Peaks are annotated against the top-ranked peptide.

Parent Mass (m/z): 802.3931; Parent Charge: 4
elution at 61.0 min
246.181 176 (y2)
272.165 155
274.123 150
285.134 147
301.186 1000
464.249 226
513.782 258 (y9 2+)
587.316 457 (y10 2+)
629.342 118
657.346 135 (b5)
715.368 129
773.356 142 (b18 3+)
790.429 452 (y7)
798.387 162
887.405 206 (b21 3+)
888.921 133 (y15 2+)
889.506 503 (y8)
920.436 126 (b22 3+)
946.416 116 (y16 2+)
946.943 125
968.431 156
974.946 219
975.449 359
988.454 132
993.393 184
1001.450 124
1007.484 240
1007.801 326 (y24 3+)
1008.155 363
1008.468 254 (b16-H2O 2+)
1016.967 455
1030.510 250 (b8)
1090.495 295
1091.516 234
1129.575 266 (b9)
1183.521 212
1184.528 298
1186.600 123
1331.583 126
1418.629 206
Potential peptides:
- GKWERPFEVK(+58.01)DTEEEDFHVDQVTTVK	25%
Measured neutral mass: 3205.543 Da

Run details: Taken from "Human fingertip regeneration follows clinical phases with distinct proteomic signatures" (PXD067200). The specimen is from Homo sapiens. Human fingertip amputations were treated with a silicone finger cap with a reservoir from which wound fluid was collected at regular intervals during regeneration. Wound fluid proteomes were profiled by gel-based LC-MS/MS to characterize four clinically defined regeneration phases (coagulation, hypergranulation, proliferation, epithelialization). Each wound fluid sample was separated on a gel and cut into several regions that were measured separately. The sample: material: wound fluid; clinical group: fingertip amputation wound; treatment: silicone finger cap. The sample was digested using trypsin. MS instrument: Q Exactive HF.